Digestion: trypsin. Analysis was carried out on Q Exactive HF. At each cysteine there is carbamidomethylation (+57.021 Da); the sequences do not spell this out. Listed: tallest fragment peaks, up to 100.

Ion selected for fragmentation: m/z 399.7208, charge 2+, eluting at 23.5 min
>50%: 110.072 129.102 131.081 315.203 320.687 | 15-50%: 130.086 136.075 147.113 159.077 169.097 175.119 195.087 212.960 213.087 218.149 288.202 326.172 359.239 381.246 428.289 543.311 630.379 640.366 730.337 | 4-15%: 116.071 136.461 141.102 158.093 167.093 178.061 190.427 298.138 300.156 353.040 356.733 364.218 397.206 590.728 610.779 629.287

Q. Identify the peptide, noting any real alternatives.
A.
1. SAPDLPAK [0.99]

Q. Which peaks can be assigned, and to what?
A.
y1	147.11
y2	218.15
y3	315.20
y4	428.29
y5	543.31
y6	640.37
y6^2	320.69
b2	159.08
y1-H2O	129.10
y1-NH3	130.09
a2	131.08
int AP-CO	141.10
int AP	169.10
int PD	213.09
int PDL	326.17
int APDL	397.21

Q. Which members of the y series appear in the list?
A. y1, y2, y3, y4, y5 and y6.